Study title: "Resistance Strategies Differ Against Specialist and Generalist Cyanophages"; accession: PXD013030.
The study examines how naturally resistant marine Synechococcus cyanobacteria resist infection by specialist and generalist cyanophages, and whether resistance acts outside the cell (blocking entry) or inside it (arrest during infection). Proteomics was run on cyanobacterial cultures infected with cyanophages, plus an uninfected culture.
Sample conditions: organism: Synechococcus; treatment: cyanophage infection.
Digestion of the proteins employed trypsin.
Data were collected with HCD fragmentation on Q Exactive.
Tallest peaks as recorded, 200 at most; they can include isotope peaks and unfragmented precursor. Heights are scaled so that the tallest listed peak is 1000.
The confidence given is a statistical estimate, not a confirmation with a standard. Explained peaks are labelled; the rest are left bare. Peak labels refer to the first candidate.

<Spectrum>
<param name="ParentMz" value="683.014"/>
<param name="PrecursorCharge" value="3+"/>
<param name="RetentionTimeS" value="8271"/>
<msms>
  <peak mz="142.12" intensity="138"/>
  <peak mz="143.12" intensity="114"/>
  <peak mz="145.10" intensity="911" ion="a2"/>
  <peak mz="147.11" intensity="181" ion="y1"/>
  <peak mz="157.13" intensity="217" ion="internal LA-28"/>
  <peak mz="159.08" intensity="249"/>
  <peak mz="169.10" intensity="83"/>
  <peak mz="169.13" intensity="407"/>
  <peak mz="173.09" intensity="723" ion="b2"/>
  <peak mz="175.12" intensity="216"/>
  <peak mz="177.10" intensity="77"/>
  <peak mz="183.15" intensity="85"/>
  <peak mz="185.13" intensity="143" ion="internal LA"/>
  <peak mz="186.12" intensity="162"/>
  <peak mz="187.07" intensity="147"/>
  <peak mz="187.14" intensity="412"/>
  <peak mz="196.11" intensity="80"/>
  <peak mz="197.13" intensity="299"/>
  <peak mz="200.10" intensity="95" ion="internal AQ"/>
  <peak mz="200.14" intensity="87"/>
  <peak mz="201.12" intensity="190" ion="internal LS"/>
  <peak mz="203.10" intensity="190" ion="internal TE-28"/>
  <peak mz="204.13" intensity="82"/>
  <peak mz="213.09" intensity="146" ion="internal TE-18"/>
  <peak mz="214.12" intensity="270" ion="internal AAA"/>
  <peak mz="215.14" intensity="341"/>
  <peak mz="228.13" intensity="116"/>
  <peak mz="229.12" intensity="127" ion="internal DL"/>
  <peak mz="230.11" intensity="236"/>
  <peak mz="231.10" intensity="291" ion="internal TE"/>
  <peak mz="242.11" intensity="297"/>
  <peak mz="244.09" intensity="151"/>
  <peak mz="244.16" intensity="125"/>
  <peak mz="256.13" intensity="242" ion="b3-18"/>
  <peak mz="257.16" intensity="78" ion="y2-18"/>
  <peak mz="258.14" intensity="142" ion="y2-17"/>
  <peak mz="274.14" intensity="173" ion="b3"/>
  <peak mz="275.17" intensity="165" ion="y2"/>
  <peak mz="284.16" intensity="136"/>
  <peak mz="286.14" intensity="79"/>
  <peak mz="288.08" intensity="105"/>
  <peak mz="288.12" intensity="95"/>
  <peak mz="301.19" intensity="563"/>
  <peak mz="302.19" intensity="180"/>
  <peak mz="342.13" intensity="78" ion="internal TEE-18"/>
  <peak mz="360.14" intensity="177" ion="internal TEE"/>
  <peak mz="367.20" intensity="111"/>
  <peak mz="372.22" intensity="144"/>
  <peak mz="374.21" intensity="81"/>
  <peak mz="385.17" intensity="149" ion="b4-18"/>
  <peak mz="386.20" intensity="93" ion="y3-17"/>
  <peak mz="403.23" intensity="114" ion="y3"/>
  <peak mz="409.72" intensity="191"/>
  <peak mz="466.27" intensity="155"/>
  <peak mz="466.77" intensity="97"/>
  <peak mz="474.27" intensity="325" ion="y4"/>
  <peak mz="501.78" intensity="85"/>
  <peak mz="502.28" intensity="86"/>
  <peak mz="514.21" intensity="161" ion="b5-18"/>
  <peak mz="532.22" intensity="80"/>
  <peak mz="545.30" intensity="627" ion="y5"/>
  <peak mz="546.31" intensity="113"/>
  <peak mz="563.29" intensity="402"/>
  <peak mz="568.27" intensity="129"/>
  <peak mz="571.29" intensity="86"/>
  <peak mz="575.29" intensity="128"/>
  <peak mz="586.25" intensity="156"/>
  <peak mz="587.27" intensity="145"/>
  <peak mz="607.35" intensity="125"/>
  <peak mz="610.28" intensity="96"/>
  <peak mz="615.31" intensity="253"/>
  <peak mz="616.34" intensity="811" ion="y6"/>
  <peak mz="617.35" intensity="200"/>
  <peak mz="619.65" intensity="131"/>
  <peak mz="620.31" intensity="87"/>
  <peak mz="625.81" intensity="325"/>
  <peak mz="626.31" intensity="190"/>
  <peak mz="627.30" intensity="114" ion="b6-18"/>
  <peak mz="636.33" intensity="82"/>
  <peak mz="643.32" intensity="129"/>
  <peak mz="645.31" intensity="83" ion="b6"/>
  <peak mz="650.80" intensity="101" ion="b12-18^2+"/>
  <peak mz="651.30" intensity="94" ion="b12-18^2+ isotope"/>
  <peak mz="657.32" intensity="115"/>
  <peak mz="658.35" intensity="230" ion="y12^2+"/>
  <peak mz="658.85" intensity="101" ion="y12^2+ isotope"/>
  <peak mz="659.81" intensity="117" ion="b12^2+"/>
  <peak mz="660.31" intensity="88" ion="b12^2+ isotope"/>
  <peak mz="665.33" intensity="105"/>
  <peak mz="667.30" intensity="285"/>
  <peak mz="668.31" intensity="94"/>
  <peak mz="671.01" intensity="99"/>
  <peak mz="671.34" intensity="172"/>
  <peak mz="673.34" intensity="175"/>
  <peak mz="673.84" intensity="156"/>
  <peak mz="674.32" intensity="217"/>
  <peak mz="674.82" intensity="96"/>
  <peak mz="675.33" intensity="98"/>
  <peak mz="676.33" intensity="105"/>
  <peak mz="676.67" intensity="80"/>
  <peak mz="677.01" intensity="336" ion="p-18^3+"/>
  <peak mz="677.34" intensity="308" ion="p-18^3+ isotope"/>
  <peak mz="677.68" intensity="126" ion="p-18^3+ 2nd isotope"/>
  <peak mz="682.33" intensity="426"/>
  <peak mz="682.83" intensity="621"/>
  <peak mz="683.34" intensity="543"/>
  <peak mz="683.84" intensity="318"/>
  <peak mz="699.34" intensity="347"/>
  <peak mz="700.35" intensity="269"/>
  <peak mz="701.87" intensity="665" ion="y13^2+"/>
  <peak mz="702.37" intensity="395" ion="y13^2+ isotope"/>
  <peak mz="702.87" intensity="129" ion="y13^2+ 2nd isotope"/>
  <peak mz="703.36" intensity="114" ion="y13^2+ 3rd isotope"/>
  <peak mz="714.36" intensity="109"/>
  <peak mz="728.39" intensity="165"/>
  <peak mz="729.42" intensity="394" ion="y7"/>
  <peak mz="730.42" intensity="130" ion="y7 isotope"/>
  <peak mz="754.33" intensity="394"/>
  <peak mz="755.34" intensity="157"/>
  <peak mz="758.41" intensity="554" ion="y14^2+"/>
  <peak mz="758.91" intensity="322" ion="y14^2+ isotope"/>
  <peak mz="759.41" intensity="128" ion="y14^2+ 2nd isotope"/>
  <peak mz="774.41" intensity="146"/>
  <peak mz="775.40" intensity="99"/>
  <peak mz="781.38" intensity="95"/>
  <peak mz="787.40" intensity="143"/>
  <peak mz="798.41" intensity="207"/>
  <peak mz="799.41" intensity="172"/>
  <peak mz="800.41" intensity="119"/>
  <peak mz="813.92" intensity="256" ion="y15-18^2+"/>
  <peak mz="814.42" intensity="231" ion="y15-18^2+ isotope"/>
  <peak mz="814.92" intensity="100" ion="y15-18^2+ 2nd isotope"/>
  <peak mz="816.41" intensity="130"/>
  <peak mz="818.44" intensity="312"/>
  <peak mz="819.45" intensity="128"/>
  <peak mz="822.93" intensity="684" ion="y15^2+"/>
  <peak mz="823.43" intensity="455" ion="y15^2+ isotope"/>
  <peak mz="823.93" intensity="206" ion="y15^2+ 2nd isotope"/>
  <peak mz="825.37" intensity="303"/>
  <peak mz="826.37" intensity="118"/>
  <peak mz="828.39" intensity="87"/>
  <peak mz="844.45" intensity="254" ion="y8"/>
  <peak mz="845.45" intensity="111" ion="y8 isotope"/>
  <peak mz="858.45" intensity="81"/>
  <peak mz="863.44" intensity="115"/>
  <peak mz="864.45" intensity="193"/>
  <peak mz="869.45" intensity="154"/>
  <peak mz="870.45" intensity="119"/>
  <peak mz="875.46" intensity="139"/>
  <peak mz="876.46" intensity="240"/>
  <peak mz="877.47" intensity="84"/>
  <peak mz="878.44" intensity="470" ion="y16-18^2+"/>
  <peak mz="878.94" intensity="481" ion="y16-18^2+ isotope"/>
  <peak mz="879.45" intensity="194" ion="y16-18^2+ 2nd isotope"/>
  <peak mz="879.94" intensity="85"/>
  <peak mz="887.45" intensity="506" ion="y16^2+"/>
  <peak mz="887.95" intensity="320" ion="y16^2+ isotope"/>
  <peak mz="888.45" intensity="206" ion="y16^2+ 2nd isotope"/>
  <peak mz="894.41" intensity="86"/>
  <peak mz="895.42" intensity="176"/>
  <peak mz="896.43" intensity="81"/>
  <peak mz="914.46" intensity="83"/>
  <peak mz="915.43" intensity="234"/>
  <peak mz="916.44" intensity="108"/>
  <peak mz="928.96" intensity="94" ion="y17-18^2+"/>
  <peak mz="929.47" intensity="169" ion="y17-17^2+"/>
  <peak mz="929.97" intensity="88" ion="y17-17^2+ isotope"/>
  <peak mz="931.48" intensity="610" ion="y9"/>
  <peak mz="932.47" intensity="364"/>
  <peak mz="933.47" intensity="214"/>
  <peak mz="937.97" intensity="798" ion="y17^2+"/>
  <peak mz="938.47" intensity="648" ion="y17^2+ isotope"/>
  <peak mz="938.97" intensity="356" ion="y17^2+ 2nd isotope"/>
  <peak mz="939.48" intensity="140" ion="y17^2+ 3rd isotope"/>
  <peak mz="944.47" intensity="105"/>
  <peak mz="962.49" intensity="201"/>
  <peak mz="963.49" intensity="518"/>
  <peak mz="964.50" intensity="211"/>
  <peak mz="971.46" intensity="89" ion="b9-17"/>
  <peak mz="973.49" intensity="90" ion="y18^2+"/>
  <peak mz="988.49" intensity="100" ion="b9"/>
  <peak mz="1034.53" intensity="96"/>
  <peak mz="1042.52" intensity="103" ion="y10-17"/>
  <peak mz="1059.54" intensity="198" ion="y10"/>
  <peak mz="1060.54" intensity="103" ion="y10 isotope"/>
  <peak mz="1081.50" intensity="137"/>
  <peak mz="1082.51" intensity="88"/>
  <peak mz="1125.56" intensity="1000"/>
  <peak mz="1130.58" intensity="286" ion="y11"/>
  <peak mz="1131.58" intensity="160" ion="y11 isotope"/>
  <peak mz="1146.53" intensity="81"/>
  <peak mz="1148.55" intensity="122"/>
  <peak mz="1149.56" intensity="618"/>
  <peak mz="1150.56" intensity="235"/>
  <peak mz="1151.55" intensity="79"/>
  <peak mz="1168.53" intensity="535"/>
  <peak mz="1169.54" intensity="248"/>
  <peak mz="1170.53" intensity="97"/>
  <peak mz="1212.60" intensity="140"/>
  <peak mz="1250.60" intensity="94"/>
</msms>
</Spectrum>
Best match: TATEELSK[Carbamidomethyl]AQSDLAAAQQK, 90%
Modifications: carbamidomethylation on K8
Monoisotopic mass: 2046.0229 Da
Explained intensity: 46%
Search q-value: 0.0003
Precursor neutral mass: 2046.020 Da
Order not fixed by the main ion series: none